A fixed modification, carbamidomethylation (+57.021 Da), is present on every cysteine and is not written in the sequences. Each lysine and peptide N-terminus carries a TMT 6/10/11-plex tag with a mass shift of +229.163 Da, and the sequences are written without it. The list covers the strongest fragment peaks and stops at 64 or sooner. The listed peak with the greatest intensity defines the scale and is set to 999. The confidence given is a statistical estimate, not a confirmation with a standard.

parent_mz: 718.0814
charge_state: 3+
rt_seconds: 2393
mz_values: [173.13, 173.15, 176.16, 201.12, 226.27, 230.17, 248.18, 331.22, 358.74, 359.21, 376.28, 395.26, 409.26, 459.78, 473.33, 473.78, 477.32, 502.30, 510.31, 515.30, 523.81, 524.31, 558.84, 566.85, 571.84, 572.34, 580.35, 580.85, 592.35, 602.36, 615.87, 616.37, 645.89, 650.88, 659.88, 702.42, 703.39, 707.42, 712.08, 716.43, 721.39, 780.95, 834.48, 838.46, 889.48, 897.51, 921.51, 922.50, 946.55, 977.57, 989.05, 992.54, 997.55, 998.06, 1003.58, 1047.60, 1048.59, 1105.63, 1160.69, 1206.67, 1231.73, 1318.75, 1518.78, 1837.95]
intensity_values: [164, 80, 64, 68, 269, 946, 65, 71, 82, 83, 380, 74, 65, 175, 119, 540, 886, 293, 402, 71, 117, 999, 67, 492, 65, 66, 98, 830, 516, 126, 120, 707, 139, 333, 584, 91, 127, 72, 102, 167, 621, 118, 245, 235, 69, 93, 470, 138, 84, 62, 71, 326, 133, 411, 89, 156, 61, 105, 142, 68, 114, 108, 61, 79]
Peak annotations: 376.28 y1 +K, 477.32 y2 +T, 592.35 y3 +D, 721.39 y4 +E, 834.48 y5 +L, 921.51 y6 +S, 992.54 y7 +A, 1105.63 y8 +L, 1206.67 y9 +T, 897.51 y12²⁺ +KTE, 359.21 b1 +E, 358.74 b2²⁺ +K, 409.26 b3²⁺ +T, 473.78 b4²⁺ +E, 1047.60 b5 +T, 524.31 b5²⁺, 1160.69 b6 +L, 580.85 b6²⁺, 1231.73 b7 +A, 616.37 b7²⁺, 1318.75 b8 +S, 659.88 b8²⁺, 780.95 b10²⁺ +LE, 838.46 b11²⁺ +D, 515.30 b5-H2O²⁺, 571.84 b6-H2O²⁺, 650.88 b8-H2O²⁺, 707.42 b9-H2O²⁺, 331.22 a1, 712.08 precursor-H2O³⁺, 173.13 internal-SL-CO, 201.12 internal-SL, 230.17 cleaved tag, 572.34 b6-H2O²⁺ iso1
Best hit: EKTETLASLEDTK - 0.99
Modified residues: only the fixed ones
Elemental formula: C85[13C]12H165N18[15N]3O32
Error: -0.9 ppm
Share of listed intensity explained: 71%
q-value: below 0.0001
Protein: CAP-Gly domain-containing linker protein 1 (CLIP1, P30622)
Protein positions: 1101-1113
Protein's organism: Homo sapiens
Neutral mass: 2151.222 Da

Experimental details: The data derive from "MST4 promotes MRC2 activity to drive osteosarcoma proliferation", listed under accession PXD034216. The sample was sourced from Homo sapiens. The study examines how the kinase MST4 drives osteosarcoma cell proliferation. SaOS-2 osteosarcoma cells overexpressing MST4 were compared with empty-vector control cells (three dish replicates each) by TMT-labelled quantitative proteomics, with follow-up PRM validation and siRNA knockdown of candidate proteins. Experimental condition: strain: SaOS-2; material: osteosarcoma cells; tmt mix: MST4 overexpression and empty vector control, three replicates each. The enzyme used for digestion was trypsin. Setup: Orbitrap Fusion, HCD.